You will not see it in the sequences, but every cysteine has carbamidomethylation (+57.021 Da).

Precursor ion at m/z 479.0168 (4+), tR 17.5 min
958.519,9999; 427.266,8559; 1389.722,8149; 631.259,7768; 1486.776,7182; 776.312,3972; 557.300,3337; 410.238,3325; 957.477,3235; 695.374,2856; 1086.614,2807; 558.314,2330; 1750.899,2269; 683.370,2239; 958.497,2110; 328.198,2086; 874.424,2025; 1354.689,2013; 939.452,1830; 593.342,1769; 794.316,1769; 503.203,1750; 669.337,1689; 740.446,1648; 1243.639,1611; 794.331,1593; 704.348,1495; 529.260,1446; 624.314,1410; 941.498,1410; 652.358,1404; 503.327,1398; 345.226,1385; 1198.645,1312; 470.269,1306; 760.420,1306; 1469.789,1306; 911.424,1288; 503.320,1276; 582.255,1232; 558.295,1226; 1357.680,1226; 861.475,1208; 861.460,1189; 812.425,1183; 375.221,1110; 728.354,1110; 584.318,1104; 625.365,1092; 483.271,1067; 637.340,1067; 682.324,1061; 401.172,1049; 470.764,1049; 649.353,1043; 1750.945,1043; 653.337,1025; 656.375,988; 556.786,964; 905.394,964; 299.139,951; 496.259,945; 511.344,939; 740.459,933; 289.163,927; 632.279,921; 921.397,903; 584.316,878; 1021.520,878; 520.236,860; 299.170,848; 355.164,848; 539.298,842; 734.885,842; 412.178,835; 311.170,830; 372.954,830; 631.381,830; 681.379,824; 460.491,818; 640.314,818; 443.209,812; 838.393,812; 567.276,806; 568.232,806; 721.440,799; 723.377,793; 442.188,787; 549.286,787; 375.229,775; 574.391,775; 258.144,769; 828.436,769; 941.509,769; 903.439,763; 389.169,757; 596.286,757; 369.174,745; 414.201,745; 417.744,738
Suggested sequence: KQAVPSSEKPTEQKVEK - 99%
Mods: none
Formula: C82H141N23O29
Calculated monoisotopic mass: 1912.0266 Da
Matched intensity: 37%
Bond coverage: 10 of 16
From protein: Dihydrolipoamide acetyltransferase component of pyruvate dehydrogenase complex (D1632_10155, A0A3M7LB03)
Position in protein: 214-230
Organism: Chryseobacterium nematophagum
Order taken from the database: K1-A3, S6-E8, V15-K17
Fragment matches: 258.14 (y2-H2O), 299.17 (internal QAV), 311.17 (b3-NH3), 328.20 (b3), 375.22 (y3), 410.24 (b4-NH3), 427.27 (b4), 470.76 (y8-H2O^2), 496.26 (y13^3), 503.32 (y4), 529.26 (internal PSSEK), 593.34 (b6-H2O), 631.38 (y5), 683.37 (internal PTEQKV), 734.89 (y13-H2O^2), 760.42 (y6), 861.48 (y7), 941.50 (y8-NH3), 958.52 (y8), 1086.61 (y9), 1198.65 (y10-NH3), 1389.72 (y12), 1486.78 (y13)

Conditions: The origin of the sample is Chryseobacterium nematophagum. The sample: material: culture supernatant (secreted proteins); genotype: wild type; time: overnight culture; extract: TCA precipitation. Enzyme: trypsin. What were the spectra measured on? timsTOF HT.